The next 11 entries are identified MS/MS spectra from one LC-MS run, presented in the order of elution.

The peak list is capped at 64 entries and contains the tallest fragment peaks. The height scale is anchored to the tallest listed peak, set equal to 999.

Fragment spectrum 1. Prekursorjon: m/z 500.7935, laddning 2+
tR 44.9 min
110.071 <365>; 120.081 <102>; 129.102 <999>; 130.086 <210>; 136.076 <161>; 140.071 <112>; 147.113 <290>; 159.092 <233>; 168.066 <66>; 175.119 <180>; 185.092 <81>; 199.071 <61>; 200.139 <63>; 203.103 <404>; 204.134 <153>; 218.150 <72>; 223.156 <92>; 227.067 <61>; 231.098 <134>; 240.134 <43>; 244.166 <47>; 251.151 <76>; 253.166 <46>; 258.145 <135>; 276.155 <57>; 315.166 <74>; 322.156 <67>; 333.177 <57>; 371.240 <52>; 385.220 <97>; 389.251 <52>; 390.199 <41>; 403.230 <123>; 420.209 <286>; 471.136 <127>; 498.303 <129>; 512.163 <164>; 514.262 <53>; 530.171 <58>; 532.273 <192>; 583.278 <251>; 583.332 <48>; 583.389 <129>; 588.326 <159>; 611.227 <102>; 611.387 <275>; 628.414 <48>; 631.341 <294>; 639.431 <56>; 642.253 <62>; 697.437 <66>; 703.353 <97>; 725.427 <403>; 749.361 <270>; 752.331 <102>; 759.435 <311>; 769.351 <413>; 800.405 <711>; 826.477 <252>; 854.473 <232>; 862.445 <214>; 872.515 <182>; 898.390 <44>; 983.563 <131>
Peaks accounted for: 147.113 = y1, 276.155 = y2, 390.199 = y3, 385.220 = b3, 498.303 = b4, 611.387 = b5, 725.427 = b6, 854.473 = b7, 129.102 = y1-H2O, 130.086 = y1-NH3, 258.145 = y2-H2O, 253.166 = b2-NH3, 583.389 = a5, 697.437 = a6, 826.477 = a7
First choice: IRDLLNEK [98%]
Error: +1.2 ppm
Measured neutral mass: 999.572 Da
Stretches of unproven order: I1-D3
Another precursor seems to contribute: TEWYSEGK [z=2] - 204.134 = y2, 231.098 = b2, 333.177 = y3, 420.209 = y4, 769.351 = y6, 898.390 = y7

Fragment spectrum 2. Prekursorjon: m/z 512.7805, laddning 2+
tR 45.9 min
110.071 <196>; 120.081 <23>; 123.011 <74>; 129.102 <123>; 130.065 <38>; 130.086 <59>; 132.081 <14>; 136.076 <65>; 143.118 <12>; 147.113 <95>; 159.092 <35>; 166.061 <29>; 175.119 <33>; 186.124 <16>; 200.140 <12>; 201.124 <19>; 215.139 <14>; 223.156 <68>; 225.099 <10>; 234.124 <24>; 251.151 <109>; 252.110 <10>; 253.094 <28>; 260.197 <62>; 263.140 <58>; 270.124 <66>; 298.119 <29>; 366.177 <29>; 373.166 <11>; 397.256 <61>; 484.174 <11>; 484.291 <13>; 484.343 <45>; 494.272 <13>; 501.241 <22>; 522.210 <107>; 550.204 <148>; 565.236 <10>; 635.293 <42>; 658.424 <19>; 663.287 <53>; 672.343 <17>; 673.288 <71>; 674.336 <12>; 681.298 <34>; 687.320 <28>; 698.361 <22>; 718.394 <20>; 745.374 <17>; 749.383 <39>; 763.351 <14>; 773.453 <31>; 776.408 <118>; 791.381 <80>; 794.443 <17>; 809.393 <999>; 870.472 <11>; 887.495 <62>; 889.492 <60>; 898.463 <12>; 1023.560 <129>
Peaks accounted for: 175.119 = y1, 658.424 = y6, 773.453 = y7, 887.495 = y8, 252.110 = b2, 870.472 = y8-NH3, 110.071 = H immonium
First choice: HNDLVASIR [90%]
Error: +0.3 ppm
Measured neutral mass: 1023.546 Da
Stretches of unproven order: L4-I8

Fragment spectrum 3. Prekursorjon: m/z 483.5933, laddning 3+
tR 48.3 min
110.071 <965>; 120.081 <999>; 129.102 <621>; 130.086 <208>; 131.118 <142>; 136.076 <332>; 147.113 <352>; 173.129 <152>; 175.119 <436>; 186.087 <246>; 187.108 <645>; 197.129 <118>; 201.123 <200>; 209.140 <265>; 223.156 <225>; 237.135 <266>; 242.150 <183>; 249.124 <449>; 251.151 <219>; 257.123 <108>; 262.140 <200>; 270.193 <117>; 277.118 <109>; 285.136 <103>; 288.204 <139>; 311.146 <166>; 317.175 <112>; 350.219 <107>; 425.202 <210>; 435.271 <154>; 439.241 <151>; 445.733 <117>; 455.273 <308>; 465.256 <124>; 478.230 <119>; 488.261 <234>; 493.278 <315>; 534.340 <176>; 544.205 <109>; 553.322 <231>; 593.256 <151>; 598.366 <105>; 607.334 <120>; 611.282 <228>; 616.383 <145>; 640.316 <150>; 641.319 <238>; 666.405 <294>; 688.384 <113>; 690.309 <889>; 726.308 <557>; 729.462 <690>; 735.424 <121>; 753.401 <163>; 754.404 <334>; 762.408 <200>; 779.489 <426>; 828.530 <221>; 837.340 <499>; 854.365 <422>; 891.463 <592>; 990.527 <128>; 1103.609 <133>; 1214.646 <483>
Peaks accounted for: 147.113 = y1, 488.261 = y4, 688.384 = y6, 251.151 = b2, 493.278 = b4, 129.102 = y1-H2O, 130.086 = y1-NH3, 223.156 = a2, 110.071 = H immonium, 120.081 = F immonium
First choice: HIIEPGNSIGFHK [90%]
Error: +0.6 ppm
Measured neutral mass: 1447.758 Da
Stretches of unproven order: H1-I2, I3-E4, P5-N7, S8-I9, G10-H12
Another precursor seems to contribute: IQDWYDK [z=2] - 242.150 = b2, 262.140 = y2, 425.202 = y3, 611.282 = y4, 726.308 = y5, 854.365 = y6

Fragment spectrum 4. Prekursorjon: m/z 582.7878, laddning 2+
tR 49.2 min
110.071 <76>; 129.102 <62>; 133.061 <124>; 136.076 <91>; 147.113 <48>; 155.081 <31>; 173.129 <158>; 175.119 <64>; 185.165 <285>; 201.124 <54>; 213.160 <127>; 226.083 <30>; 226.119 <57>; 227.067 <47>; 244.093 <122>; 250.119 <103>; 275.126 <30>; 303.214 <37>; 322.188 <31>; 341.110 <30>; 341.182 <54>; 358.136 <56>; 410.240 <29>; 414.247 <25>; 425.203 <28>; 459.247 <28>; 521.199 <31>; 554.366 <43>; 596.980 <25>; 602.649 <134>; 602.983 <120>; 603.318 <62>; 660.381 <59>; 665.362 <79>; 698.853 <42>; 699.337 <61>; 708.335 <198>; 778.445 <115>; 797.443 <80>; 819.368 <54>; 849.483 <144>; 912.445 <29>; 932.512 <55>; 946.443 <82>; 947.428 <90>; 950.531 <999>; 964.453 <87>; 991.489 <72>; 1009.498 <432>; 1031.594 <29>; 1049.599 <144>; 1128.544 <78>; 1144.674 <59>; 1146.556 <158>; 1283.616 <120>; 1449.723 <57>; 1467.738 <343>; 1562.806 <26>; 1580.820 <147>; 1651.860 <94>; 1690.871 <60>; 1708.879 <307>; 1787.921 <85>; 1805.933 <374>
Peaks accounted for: 147.113 = y1, 425.203 = y3, 708.335 = y5, 964.453 = y7, 201.124 = b2, 129.102 = y1-H2O, 819.368 = y6-NH3, 946.443 = y7-H2O, 947.428 = y7-NH3, 173.129 = a2, 136.076 = Y immonium
First choice: TVQQPWYDK [90%]
Error: -0.1 ppm
Measured neutral mass: 1163.561 Da
Stretches of unproven order: T1-V2, P5-W6, Y7-D8
Another precursor seems to contribute: IVTAINEFKK [z=2] - 213.160 = b2, 665.362 = y5, 778.445 = y6, 849.483 = y7, 950.531 = y8, 1049.599 = y9

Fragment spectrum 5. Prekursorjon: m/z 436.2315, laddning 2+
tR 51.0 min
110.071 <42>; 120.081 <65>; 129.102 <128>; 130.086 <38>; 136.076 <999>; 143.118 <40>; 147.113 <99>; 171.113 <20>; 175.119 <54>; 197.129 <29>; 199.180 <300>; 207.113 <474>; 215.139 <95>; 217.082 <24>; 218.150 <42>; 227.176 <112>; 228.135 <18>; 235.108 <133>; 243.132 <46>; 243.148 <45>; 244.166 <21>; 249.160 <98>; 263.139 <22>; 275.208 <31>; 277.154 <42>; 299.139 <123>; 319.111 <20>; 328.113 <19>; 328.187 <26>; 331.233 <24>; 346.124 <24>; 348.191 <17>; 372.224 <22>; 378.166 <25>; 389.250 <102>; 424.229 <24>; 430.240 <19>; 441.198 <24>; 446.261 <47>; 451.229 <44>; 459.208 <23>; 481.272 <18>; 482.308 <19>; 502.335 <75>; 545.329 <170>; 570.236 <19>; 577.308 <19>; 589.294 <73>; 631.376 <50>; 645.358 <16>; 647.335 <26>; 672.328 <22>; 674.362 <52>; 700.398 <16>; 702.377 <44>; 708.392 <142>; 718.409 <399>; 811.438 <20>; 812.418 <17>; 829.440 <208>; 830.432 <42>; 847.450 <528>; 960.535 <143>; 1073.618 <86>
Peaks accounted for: 147.113 = y1, 218.150 = y2, 331.233 = y3, 446.261 = y4, 545.329 = y5, 708.392 = y6, 129.102 = y1-H2O, 130.086 = y1-NH3, 299.139 = a2, 328.187 = int. VDL, 378.166 = int. YVD, 136.076 = Y immonium
First choice: YYVDLAK [99%]
Error: -0.3 ppm
Measured neutral mass: 870.448 Da
Stretches of unproven order: none
Another precursor seems to contribute: AYLLESEINKK [z=3] - 235.108 = b2, 275.208 = y2, 348.191 = b3, 389.250 = y3, 502.335 = y4, 631.376 = y5, 718.409 = y6, 847.450 = y7, 960.535 = y8, 1073.618 = y9

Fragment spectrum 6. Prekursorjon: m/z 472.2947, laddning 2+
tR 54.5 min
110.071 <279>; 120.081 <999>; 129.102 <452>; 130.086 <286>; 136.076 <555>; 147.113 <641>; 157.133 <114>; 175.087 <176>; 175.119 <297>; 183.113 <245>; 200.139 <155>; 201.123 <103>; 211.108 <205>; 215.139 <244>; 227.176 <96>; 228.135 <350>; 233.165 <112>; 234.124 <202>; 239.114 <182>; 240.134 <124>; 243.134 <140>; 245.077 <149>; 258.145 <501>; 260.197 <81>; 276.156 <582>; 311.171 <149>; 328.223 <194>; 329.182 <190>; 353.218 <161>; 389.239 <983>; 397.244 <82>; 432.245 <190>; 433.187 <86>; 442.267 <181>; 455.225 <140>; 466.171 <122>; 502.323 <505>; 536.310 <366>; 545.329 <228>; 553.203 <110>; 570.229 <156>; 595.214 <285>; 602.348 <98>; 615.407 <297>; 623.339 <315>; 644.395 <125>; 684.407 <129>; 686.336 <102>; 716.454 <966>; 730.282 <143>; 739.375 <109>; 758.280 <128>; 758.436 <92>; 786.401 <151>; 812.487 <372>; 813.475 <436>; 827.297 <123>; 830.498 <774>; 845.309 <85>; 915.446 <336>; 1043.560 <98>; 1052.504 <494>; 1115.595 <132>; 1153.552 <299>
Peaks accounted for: 147.113 = y1, 276.156 = y2, 389.239 = y3, 502.323 = y4, 615.407 = y5, 716.454 = y6, 830.498 = y7, 228.135 = b2, 329.182 = b3, 442.267 = b4, 129.102 = y1-H2O, 130.086 = y1-NH3, 258.145 = y2-H2O, 812.487 = y7-H2O, 813.475 = y7-NH3, 211.108 = b2-NH3, 311.171 = b3-H2O, 200.139 = a2, 215.139 = int. TL, 227.176 = int. LI, 243.134 = int. IE, 328.223 = int. TLI
First choice: LNTLIIEK [99%]
Error: -0.1 ppm
Measured neutral mass: 942.575 Da
Stretches of unproven order: none

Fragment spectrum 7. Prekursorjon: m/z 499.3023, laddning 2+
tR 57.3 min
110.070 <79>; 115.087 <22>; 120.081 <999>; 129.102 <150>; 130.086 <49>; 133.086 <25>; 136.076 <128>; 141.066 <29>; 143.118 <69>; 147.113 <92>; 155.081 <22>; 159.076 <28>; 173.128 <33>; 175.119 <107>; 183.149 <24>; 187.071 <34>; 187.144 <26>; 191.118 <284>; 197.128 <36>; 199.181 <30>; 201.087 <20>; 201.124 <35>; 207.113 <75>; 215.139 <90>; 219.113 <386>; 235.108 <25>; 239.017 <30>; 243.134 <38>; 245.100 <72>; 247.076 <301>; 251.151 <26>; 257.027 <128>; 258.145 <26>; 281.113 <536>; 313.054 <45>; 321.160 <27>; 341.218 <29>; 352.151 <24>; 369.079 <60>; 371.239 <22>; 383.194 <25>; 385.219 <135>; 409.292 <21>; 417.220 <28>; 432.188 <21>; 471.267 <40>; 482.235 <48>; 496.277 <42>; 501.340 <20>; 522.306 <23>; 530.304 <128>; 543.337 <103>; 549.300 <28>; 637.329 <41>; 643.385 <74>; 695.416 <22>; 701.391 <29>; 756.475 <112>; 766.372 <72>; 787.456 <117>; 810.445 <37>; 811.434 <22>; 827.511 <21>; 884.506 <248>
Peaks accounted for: 147.113 = y1, 787.456 = y7, 884.506 = y8, 383.194 = b4, 496.277 = b5, 129.102 = y1-H2O, 130.086 = y1-NH3, 258.145 = y2-H2O, 183.149 = a2
First choice: LPGDIIIEK [90%]
Error: +4.5 ppm
Measured neutral mass: 996.590 Da
Stretches of unproven order: G3-D4, I6-E8

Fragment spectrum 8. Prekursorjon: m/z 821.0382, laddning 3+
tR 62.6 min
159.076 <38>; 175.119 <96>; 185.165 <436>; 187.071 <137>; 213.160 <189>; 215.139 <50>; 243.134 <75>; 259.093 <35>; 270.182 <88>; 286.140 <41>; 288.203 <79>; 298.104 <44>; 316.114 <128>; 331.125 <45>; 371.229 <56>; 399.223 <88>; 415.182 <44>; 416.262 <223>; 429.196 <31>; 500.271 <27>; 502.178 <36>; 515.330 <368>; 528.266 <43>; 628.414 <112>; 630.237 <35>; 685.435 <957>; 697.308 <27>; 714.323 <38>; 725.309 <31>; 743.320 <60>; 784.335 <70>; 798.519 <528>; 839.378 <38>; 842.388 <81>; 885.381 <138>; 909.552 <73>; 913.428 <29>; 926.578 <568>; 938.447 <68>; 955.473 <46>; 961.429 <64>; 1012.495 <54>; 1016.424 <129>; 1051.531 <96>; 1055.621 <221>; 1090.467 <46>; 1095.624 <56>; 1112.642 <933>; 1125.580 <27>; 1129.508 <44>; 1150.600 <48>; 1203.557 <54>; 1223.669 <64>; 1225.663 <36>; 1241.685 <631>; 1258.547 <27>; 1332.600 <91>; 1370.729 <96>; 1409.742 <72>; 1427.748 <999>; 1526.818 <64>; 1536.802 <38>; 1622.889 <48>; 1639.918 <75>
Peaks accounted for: 697.308 = y5, 784.335 = y6, 885.381 = y7, 1016.424 = y8, 1129.508 = y9, 1258.547 = y10, 243.134 = b2, 961.429 = b8, 1203.557 = b10, 1332.600 = b11, 215.139 = a2
First choice: IEMTNKDELEELMTSEEYEK [90%]
Error: +0.2 ppm
Measured neutral mass: 2460.093 Da
Stretches of unproven order: I1-E2, M3-E8, L9-E10, E16-K20
Another precursor seems to contribute: LVGEEGEQLGIVQLR [z=2] - 175.119 = y1, 213.160 = b2, 270.182 = b3, 288.203 = y2, 399.223 = b4, 416.262 = y3, 515.330 = y4, 528.266 = b5, 628.414 = y5, 685.435 = y6, 798.519 = y7, 842.388 = b8, 926.578 = y8, 955.473 = b9, 1012.495 = b10, 1055.621 = y9, 1112.642 = y10, 1125.580 = b11, 1241.685 = y11, 1370.729 = y12, 1427.748 = y13, 1526.818 = y14

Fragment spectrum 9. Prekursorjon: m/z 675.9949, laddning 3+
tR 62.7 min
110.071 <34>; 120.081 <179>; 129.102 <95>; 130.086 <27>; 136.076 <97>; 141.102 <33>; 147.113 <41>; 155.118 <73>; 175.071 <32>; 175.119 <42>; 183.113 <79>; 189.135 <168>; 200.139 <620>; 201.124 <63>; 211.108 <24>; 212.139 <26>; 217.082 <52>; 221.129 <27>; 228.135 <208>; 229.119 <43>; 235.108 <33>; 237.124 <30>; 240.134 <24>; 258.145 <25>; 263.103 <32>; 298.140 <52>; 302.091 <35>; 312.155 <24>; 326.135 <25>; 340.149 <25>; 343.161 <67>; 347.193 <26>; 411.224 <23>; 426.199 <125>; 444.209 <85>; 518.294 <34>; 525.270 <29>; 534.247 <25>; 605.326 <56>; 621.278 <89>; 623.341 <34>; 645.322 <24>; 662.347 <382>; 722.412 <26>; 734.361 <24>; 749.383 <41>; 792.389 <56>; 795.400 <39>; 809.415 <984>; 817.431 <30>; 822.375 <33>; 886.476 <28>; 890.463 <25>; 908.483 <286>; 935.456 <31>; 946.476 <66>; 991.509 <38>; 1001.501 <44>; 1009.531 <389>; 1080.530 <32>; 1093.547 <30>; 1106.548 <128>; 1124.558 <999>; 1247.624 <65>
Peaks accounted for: 175.119 = y1, 534.247 = y5, 621.278 = y6, 734.361 = y7, 822.375 = b8, 935.456 = b9, 129.102 = a2, 110.071 = H immonium
First choice: VGDDNHIALIDEISGGNMR [90%]
Error: +2.1 ppm
Measured neutral mass: 2024.963 Da
Stretches of unproven order: V1-A8, I10-E12, G15-M18

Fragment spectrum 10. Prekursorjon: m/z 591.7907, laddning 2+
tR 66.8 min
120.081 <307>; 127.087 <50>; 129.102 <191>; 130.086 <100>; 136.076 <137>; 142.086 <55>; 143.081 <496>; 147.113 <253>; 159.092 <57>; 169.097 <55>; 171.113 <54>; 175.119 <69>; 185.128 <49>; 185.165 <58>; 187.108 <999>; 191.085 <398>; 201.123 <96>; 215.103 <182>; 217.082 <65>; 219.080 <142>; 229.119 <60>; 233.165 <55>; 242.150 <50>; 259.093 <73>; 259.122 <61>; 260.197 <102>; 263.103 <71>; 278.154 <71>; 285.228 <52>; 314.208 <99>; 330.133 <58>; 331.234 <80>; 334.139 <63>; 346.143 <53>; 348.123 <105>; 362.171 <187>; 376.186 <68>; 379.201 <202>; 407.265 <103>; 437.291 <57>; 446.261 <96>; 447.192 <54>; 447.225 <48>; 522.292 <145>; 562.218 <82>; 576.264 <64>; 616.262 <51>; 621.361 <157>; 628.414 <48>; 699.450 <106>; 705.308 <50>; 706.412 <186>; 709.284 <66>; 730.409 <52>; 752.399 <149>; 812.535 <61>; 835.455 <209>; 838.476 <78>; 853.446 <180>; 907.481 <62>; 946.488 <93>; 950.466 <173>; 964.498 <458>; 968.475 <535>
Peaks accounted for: 147.113 = y1, 260.197 = y2, 407.265 = y3, 522.292 = y4, 621.361 = y5, 752.399 = y6, 853.446 = y7, 968.475 = y8, 215.103 = b2, 330.133 = b3, 562.218 = b5, 129.102 = y1-H2O, 130.086 = y1-NH3, 950.466 = y8-H2O, 187.108 = a2, 217.082 = int. DT, 263.103 = int. DF, 346.143 = int. MVD, 348.123 = int. DTM, 362.171 = int. VDF, 376.186 = int. DFI, 447.192 = int. VDTM, 120.081 = F immonium
First choice: DVDTMVDFIK [99%]
Error: +2.6 ppm
Measured neutral mass: 1181.567 Da
Stretches of unproven order: D1-V2
Another precursor seems to contribute: GLAGAIAVVAIAR [z=2] - 171.113 = b2, 175.119 = y1, 242.150 = b3, 628.414 = y6, 699.450 = y7, 812.535 = y8

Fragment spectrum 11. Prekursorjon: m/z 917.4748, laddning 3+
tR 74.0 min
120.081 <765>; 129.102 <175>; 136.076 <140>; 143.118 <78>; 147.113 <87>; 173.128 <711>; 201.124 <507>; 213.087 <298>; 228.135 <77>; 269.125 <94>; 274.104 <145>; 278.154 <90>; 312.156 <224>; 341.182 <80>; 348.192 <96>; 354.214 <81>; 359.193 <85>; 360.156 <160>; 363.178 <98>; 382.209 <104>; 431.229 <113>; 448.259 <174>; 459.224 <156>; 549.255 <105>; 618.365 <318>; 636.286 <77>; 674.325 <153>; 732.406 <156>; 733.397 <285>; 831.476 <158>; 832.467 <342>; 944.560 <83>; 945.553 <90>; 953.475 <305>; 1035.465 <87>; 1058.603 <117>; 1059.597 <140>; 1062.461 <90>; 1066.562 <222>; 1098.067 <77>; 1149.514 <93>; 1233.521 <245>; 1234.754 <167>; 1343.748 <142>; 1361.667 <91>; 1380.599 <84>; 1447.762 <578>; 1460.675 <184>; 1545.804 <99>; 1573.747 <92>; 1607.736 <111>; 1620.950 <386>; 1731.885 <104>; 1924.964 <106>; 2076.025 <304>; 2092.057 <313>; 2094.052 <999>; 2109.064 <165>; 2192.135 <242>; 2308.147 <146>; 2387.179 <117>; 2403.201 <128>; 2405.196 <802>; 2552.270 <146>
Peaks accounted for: 147.113 = y1, 278.154 = y2, 448.259 = y4, 618.365 = y6, 732.406 = y7, 831.476 = y8, 944.560 = y9, 1058.603 = y10, 201.124 = b2, 348.192 = b3, 129.102 = y1-H2O, 431.229 = y4-NH3, 173.128 = a2, 228.135 = int. GLG, 312.156 = int. PDV, 360.156 = int. FPD, 363.178 = int. PAGH, 459.224 = int. FPDV, 549.255 = int. PAGHW, 636.286 = int. PAGHWS, 120.081 = F immonium
First choice: SIFPDVPAGHWSNGNINIVNGLGLMK [90%]
Error: +0.6 ppm
Measured neutral mass: 2749.403 Da
Stretches of unproven order: S1-I2, P4-I16, G21-L22, G23-L24

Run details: The protease here was trypsin. Instrument: Orbitrap Exploris 480.